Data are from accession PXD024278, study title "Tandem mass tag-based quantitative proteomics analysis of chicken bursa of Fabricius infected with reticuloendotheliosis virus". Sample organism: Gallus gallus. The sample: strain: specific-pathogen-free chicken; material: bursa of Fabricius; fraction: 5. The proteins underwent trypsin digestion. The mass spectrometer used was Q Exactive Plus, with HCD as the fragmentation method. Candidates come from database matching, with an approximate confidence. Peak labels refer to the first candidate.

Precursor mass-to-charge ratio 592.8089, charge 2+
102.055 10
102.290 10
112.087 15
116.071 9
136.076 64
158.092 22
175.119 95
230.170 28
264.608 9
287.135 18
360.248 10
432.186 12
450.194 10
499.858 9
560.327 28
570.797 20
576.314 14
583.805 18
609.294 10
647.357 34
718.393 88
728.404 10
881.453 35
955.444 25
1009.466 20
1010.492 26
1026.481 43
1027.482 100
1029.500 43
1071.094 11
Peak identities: 175.119 (y1); 609.294 (y5); 576.314 (b4); 647.357 (b5); 718.393 (b6); 881.453 (b7); 1010.492 (b8); 158.092 (y1-NH3); 287.135 (y2-NH3); 450.194 (y3-NH3); 360.248 (a2); 583.805 (parent-H2O++); 102.055 (Imm-E); 112.087 (Imm-R-NH3); 136.076 (Imm-Y); 230.170 (tag ion)
Putative peptide: [TMT6plex]-GTTSAAYER (prob. 98%)
Calculated mass: 1183.6036 Da; Error: -0.3 ppm; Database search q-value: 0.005; Protein: Lysosomal cobalamin transport escort protein LMBD1 (LMBRD1, Q5ZI05); Protein positions: 223-231; Taxon: Gallus gallus